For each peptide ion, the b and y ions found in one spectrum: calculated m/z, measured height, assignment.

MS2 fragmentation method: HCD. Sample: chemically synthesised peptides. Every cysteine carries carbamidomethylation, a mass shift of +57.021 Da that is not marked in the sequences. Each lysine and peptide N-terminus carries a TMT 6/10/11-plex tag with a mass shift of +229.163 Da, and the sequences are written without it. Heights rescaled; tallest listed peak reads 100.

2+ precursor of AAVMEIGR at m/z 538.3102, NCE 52
175.119 64 y1
232.140 16 y2
301.207 49 b1
303.157 2 y5++
345.224 27 y3
372.244 100 b2
471.313 93 b3
474.267 5 y4
602.353 30 b4
605.308 5 y5
704.376 3 y6
731.396 7 b5
775.413 2 y7

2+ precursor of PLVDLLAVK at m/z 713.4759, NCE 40
327.223 4 b1
376.276 95 y1
440.307 58 b2
475.344 39 y2
539.375 40 b3
546.381 51 y3
654.402 100 b4
659.465 33 y4
767.486 40 b5
772.549 47 y5
880.570 34 b6
887.576 41 y6
951.608 32 b7
986.645 15 y7
1050.676 15 b8
1099.729 6 y8

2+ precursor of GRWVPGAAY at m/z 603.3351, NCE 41
182.081 100 y1
253.118 31 y2
287.192 8 b1
364.724 34 b4++
413.250 20 b5++
441.761 80 b6++
443.293 48 b2
477.280 54 b7++
478.230 48 y5
512.798 16 b8++
577.298 5 y6
629.372 23 b3
728.440 28 b4
825.493 3 b5
882.515 44 b6
953.552 30 b7
1024.589 5 b8

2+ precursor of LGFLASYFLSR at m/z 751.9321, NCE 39
175.119 100 y1
262.151 18 y2
343.254 68 b1
375.235 12 y3
400.276 46 b2
522.303 14 y4
547.344 66 b3
660.428 47 b4
685.367 11 y5
731.465 49 b5
772.399 17 y6
818.497 63 b6
843.436 27 y7
956.520 19 y8
981.561 34 b7
1103.588 10 y9
1128.629 19 b8
1160.610 52 y10
1241.713 4 b9

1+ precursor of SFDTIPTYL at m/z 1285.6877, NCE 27
295.165 1 y2
317.202 1 b1
464.271 3 b2
493.266 6 y4
579.298 18 b3
680.345 29 b4
793.429 100 b5
890.482 2 b6
991.530 6 b7
1154.593 7 b8

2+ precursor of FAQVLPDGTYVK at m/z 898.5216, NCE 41
376.276 33 y1
377.239 37 b1
448.276 41 b2
475.344 15 y2
576.334 100 b3
638.407 9 y3
675.403 39 b4
739.455 3 y4
788.487 15 b5
796.477 17 y5
911.504 2 y6
1000.567 2 b7
1008.556 15 y7
1121.640 2 y8

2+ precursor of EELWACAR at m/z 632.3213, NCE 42
175.119 77 y1
246.156 20 y2
359.213 41 b1
406.187 9 y3
477.224 18 y4
488.255 89 b2
601.339 100 b3
663.303 18 y5
776.387 30 y6
787.419 44 b4
858.456 37 b5
905.430 20 y7
1018.487 10 b6

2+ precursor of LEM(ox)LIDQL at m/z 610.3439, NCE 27
132.102 7 y1
260.160 19 y2
375.187 17 y3
619.332 43 b3
732.416 100 b4
845.500 94 b5
960.527 42 b6
1088.586 8 b7

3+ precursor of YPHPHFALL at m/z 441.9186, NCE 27
132.102 16 y1
245.186 5 y2
314.176 2 b3++
393.234 3 b1
417.735 4 y7++
431.232 29 b5++
490.286 1 b2
504.766 37 b6++
540.285 100 b7++
596.827 24 b8++
627.345 17 b3

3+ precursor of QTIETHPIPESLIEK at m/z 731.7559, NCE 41
358.229 24 b1
376.276 72 y1
459.276 34 b2
470.258 33 b6++
505.318 54 y2
518.785 4 b7++
522.811 2 y7++
572.361 33 b3
575.327 3 b8++
618.402 31 y3
701.403 91 b4
802.451 100 b5
818.518 22 y5
939.510 17 b6
947.561 7 y6
1036.562 1 b7
1044.614 40 y7
1157.698 2 y8
1254.751 2 y9

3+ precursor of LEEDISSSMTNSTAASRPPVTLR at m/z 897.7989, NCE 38
175.119 68 y1
288.203 6 y2
343.254 26 b1
389.251 8 y3
472.297 27 b2
601.339 17 b3
682.425 94 y6
716.366 100 b4
829.450 35 b5
888.457 11 y17++
916.482 26 b6
931.973 23 y18++
988.515 50 y19++
1003.515 11 b7
1005.486 12 b17++
1046.029 11 y20++
1090.547 17 b8
1110.550 12 y21++
1175.071 20 y22++
1221.587 8 b9
1259.139 17 b22++